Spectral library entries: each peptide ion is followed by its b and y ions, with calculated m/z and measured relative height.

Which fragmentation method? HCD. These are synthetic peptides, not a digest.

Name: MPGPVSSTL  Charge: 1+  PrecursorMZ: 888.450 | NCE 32
[229.101 15] [b2]
[233.150 7] [y2]
[286.122 13] [b3]
[320.182 2] [y3]
[383.175 6] [b4]
[407.214 6] [y4]
[482.243 52] [b5]
[569.275 17] [b6]
[603.335 38] [y6]
[656.307 8] [b7]
[660.356 21] [y7]
[757.409 100] [y8]

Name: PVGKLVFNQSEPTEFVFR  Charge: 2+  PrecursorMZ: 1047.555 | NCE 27
[175.119 20] [y1]
[322.187 19] [y2]
[382.245 50] [b4]
[495.329 43] [b5]
[594.397 70] [b6]
[741.466 24] [b7]
[895.467 63] [y7]
[920.983 19] [y15 2+]
[949.494 42] [y16 2+]
[983.567 26] [b9]
[999.028 30] [y17 2+]
[1024.510 28] [y8]
[1111.542 64] [y9]
[1199.642 34] [b11]
[1239.600 22] [y10]
[1353.643 55] [y11]
[1500.712 100] [y12]
[1599.780 70] [y13]
[1712.864 49] [y14]

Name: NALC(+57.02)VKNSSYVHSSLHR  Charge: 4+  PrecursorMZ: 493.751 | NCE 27
[175.119 4] [y1]
[186.087 10] [b2]
[299.171 3] [b3]
[300.167 2] [y5 2+]
[368.696 14] [y6 2+]
[391.532 1] [y10 3+]
[418.230 8] [y7 2+]
[472.244 7] [y12 3+]
[499.762 13] [y8 2+]
[505.267 7] [y13 3+]
[512.294 4] [y4]
[543.278 8] [y9 2+]
[558.611 69] [y14 3+]
[586.794 9] [y10 2+]
[596.305 100] [y15 3+]
[599.326 13] [y5]
[599.962 4] [b16 3+]
[619.984 38] [y16 3+]
[643.815 13] [y11 2+]
[707.863 9] [y12 2+]
[736.385 10] [y6]
[757.397 7] [y13 2+]
[837.412 3] [y14 2+]

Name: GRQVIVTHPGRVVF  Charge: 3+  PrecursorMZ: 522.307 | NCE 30
[166.086 8] [y1]
[337.703 20] [y6 2+]
[377.732 4] [b7 2+]
[406.232 9] [y7 2+]
[441.257 3] [b4]
[446.262 26] [b8 2+]
[554.341 10] [b5]
[577.346 4] [y5]
[653.409 14] [b6]
[674.398 100] [y6]
[676.396 3] [y12 2+]
[700.418 5] [b13 2+]
[754.446 41] [y13 2+]
[754.457 41] [b7]
[811.457 9] [y7]
[891.516 4] [b8]
[912.505 5] [y8]

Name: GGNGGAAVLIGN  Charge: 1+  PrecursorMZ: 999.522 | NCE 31
[190.082 12] [y2]
[229.093 16] [b3]
[303.166 27] [y3]
[414.173 21] [b6]
[416.250 33] [y4]
[485.210 52] [b7]
[515.319 20] [y5]
[584.279 98] [b8]
[697.363 100] [b9]
[810.447 37] [b10]
[867.468 17] [b11]

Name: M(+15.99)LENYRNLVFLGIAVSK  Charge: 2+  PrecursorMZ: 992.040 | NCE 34
[147.113 29] [y1]
[234.145 100] [y2]
[261.127 7] [b2]
[333.213 28] [y3]
[390.169 6] [b3]
[404.250 34] [y4]
[517.334 4] [y5]
[525.755 38] [b8 2+]
[574.356 19] [y6]
[575.290 39] [b9 2+]
[648.824 36] [b10 2+]
[687.440 10] [y7]
[705.366 10] [b11 2+]
[733.877 27] [b12 2+]
[790.419 4] [b13 2+]
[834.508 12] [y8]
[933.577 3] [y9]
[937.420 5] [b7]
[1050.504 12] [b8]
[1149.572 45] [b9]
[1296.641 20] [b10]
[1316.805 4] [y12]
[1409.725 6] [b11]
[1466.746 29] [b12]
[1579.830 4] [b13]
[1650.867 9] [b14]
[1722.954 4] [y15]
[1749.936 6] [b15]

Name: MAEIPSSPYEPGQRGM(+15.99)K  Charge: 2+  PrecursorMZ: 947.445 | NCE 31
[147.113 2] [y1]
[203.085 39] [b2]
[294.148 1] [y2]
[332.127 100] [b3]
[351.170 2] [y3]
[445.212 9] [b4]
[507.271 2] [y4]
[542.264 1] [b5]
[589.785 10] [y10 2+]
[633.301 8] [y11 2+]
[676.817 2] [y12 2+]
[692.351 2] [y6]
[716.328 5] [b7]
[725.343 31] [y13 2+]
[772.364 2] [b14 2+]
[781.885 4] [y14 2+]
[789.404 34] [y7]
[846.406 1] [y15 2+]
[918.446 6] [y8]
[1081.510 3] [y9]
[1105.487 1] [b10]
[1178.562 21] [y10]
[1265.594 6] [y11]
[1352.626 6] [y12]
[1449.679 55] [y13]

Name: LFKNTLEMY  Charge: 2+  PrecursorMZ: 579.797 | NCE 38
[182.081 100] [y1]
[261.160 7] [b2]
[302.676 1] [b5 2+]
[313.122 23] [y2]
[389.255 3] [b3]
[503.298 6] [b4]
[604.345 8] [b5]
[846.472 3] [b7]
[898.434 1] [y7]

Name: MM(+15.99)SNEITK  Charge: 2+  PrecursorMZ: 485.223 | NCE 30
[147.113 50] [y1]
[248.160 46] [y2]
[279.083 19] [b2]
[361.245 14] [y3]
[366.115 2] [b3]
[419.702 4] [y7 2+]
[480.158 2] [b4]
[490.287 7] [y4]
[604.330 14] [y5]
[609.201 12] [b5]
[691.362 100] [y6]
[722.285 1] [b6]
[838.398 21] [y7]

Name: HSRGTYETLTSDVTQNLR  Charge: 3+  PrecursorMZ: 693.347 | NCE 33
[175.119 33] [y1]
[416.191 45] [b7 2+]
[466.715 60] [b8 2+]
[523.257 31] [b9 2+]
[530.305 10] [y4]
[573.781 8] [b10 2+]
[631.352 71] [y5]
[674.810 11] [b12 2+]
[702.332 24] [b6]
[730.421 39] [y6]
[831.374 33] [b7]
[845.448 53] [y7]
[932.480 100] [y8]
[1033.527 72] [y9]
[1045.506 21] [b9]
[1146.611 8] [y10]

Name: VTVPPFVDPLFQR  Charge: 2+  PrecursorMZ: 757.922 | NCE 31
[175.119 1] [y1]
[201.123 2] [b2]
[303.178 1] [y2]
[450.246 1] [y3]
[559.803 14] [y9 2+]
[608.330 100] [y10 2+]
[641.366 1] [b6]
[660.383 29] [y5]
[775.410 5] [y6]
[874.478 5] [y7]
[1021.547 6] [y8]
[1118.599 15] [y9]
[1215.652 14] [y10]
[1314.720 1] [y11]

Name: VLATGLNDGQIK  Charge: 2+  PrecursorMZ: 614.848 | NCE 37
[147.113 41] [y1]
[213.160 100] [b2]
[260.197 18] [y2]
[284.197 14] [b3]
[445.277 45] [y4]
[560.304 21] [y5]
[674.347 39] [y6]
[787.431 16] [y7]
[844.452 46] [y8]
[945.500 39] [y9]
[1016.537 49] [y10]
[1129.621 8] [y11]

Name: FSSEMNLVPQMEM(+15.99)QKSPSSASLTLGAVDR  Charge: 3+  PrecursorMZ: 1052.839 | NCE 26
[175.119 23] [y1]
[235.108 7] [b2]
[290.146 4] [y2]
[389.214 6] [y3]
[451.182 12] [b4]
[517.273 13] [y5]
[582.223 6] [b5]
[630.357 6] [y6]
[637.341 5] [y13 2+]
[696.266 5] [b6]
[731.405 13] [y7]
[809.350 21] [b7]
[882.451 4] [y17 2+]
[908.418 29] [b8]
[931.521 8] [y9]
[1002.558 6] [y10]
[1012.493 8] [y19 2+]
[1089.590 12] [y11]
[1125.049 100] [y21 2+]
[1273.675 28] [y13]
[1360.707 18] [y14]